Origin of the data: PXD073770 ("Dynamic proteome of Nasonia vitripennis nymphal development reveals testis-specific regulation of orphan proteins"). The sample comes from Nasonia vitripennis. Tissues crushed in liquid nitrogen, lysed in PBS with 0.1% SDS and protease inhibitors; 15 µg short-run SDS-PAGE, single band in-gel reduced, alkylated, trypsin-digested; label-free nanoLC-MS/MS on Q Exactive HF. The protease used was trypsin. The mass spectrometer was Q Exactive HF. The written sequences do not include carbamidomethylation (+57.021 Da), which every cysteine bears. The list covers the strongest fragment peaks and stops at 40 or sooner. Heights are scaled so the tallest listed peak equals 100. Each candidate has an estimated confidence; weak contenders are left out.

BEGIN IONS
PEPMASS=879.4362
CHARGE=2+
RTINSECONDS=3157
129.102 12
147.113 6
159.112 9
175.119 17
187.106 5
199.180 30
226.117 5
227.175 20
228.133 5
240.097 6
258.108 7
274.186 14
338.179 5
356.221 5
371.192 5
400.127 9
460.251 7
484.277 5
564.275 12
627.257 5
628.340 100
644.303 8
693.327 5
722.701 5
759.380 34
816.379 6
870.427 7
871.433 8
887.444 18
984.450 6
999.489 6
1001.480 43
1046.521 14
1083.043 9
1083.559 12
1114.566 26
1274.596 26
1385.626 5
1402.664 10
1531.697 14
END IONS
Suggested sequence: IIEQCLNQMPAGEVR
ID confidence: 0.99
Other contenders: none
Theoretical neutral mass: 1756.8600 Da
Error: -1.2 ppm
Share of listed intensity explained: 79%
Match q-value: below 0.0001
Order not shown by the fragments: P10-A11, G12-E13
Annotated peaks: 175.119 = y1 +R | 274.186 = y2 +V | 460.251 = y4 +GE | 628.340 = y6 +PA | 759.380 = y7 +M | 887.444 = y8 +Q | 1001.480 = y9 +N | 1114.566 = y10 +L | 1274.596 = y11 +C | 1402.664 = y12 +Q | 1531.697 = y13 +E | 227.175 = b2 +II | 356.221 = b3 +E | 484.277 = b4 +Q | 644.303 = b5 +C | 871.433 = b7 +LN | 999.489 = b8 +Q | 371.192 = y7-18(2+) | 984.450 = y9-17 | 1385.626 = y12-17 | 199.180 = a2 | 870.427 = precursor-18(2+) | 226.117 = internal-PAG | 228.133 = internal-LN | 240.097 = internal-EQ-18 | 258.108 = internal-EQ